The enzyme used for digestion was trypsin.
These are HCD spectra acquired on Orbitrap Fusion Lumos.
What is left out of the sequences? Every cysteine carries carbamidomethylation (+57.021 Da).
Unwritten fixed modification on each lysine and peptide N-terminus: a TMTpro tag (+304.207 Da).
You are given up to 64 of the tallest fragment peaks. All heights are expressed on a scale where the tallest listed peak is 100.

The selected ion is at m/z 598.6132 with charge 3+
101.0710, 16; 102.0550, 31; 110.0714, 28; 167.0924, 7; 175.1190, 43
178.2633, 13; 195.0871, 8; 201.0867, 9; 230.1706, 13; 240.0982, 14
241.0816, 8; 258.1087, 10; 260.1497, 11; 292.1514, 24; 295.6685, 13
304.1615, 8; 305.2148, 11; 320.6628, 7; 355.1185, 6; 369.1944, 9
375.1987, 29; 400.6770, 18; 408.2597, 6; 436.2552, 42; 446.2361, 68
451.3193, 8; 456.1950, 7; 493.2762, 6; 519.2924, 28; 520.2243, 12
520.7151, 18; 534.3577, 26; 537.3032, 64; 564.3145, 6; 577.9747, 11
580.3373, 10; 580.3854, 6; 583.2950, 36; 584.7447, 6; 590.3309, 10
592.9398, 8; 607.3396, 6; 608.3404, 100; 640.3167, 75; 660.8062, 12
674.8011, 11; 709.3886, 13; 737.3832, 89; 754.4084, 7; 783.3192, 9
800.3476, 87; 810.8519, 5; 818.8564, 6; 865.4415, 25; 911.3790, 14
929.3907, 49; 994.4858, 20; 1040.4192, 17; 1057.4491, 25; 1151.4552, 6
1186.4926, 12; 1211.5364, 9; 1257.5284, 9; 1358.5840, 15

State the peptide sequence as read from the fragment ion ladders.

With m/z 598.6132 and charge 3+, the precursor has a neutral mass of 1792.818 Da.

y ions, from the C-terminus, starting at water plus a proton (19.018):
y1 175.1190: +156.1012 = R
y2 304.1615: +129.0425 = E
y3 375.1987: +71.0372 = A
y4 446.2361: +71.0374 = A
y5 583.2950: +137.0589 = H
y6 640.3167: +57.0217 = G
y7 800.3476: +160.0309 = C(+57.02)
y8 929.3907: +129.0431 = E
y9 1057.4491: +128.0584 = Q
y10 1186.4926: +129.0435 = E
y11 1257.5284: +71.0358 = A
y12 1358.5840: +101.0556 = T
From the last y ion up to MH+: 435.24 = M with the terminal +304.21

b series (read from the N-terminus; start 1.007, a proton):
b1 436.2552: +435.2479 = M with the terminal +304.21
b2 537.3032: +101.0480 = T
b3 608.3404: +71.0372 = A
b4 737.3832: +129.0428 = E
b5 865.4415: +128.0583 = Q
b6 994.4858: +129.0443 = E
b8 1211.5364: +217.0506 = a mass that would fit C(+57.02) + G

Calculated mass 1792.816 Da; matched peptide MTAEQECGHAAER.

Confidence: 99%
Labelled peaks: 101.0710 = Q immonium | 102.0550 = E immonium | 110.0714 = H immonium | 167.0924 = GH-CO internal | 175.1190 = y1 | 195.0871 = GH internal | 201.0867 = AE internal | 240.0982 = EQ-H2O internal | 258.1087 = EQ internal | 292.1514 = y5²⁺ | 304.1615 = y2 | 305.2148 = cleaved tag | 320.6628 = y6²⁺ | 355.1185 = CGH internal | 375.1987 = y3 | 400.6770 = y7²⁺ | 408.2597 = a1 | 436.2552 = b1 | 446.2361 = y4 | 456.1950 = y8-H2O²⁺ | 519.2924 = b2-H2O | 520.2243 = y9-H2O²⁺ | 520.7151 = y9-NH3²⁺ | 537.3032 = b2 | 583.2950 = y5 | 584.7447 = y10-H2O²⁺ | 590.3309 = b3-H2O | 592.9398 = parent-NH3³⁺ | 608.3404 = b3 | 640.3167 = y6 | 674.8011 = b9²⁺ | 709.3886 = a4 | 737.3832 = b4 | 783.3192 = y7-NH3 | 800.3476 = y7 | 865.4415 = b5 | 911.3790 = y8-H2O | 929.3907 = y8 | 994.4858 = b6 | 1040.4192 = y9-NH3 | 1057.4491 = y9 | 1186.4926 = y10 | 1211.5364 = b8 | 1257.5284 = y11 | 1358.5840 = y12